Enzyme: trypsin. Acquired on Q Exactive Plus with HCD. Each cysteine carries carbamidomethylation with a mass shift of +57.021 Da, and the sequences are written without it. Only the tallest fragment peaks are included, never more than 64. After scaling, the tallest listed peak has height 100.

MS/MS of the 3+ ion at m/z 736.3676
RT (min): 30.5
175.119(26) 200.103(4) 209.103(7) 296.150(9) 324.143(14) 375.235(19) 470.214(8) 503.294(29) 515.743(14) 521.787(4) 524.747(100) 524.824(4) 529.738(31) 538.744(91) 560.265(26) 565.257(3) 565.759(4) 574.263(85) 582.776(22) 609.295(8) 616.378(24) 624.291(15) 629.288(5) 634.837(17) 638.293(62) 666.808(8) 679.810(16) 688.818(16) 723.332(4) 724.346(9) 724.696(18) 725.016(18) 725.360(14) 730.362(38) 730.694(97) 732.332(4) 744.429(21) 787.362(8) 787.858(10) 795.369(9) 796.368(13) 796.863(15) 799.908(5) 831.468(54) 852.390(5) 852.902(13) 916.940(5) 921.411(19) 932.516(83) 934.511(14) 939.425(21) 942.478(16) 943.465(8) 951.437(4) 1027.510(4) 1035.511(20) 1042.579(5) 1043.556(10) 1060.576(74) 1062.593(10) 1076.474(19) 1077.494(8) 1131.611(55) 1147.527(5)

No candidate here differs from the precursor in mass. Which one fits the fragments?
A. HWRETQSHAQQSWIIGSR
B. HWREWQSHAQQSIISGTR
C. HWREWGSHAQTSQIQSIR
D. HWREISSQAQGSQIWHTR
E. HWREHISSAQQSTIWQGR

C, i.e. HWREWGSHAQTSQIQSIR.

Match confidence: 99%
Peak assignments: 175.119 y(1), 200.103 int AQ, 209.103 int HA, 296.150 a(2), 324.143 b(2), 375.235 y(3), 470.214 b(7)++, 503.294 y(4), 521.787 y(9)-H2O++, 529.738 b(8)-H2O++, 538.744 b(8)++, 565.257 b(9)-H2O++, 565.759 b(9)-H2O++ M+1, 574.263 b(9)++, 609.295 b(4), 616.378 y(5), 629.288 b(10)-H2O++, 634.837 y(11)++, 638.293 b(10)++, 679.810 b(11)-H2O++, 688.818 b(11)++, 723.332 b(12)-H2O++, 730.362 p-H2O+++, 730.694 p-NH3+++, 732.332 b(12)++, 744.429 y(6), 787.362 b(13)-H2O++, 787.858 b(13)-H2O++ M+1, 795.369 b(5), 796.368 b(13)++, 796.863 b(13)++ M+1, 799.908 y(14)++, 831.468 y(7), 852.390 b(6), 852.902 b(14)++, 916.940 b(15)++, 921.411 b(7)-H2O, 932.516 y(8), 939.425 b(7), 942.478 y(16)++, 951.437 b(16)-H2O++, 1035.511 y(17)++, 1043.556 y(9)-NH3, 1060.576 y(9), 1076.474 b(8), 1131.611 y(10), 1147.527 b(9)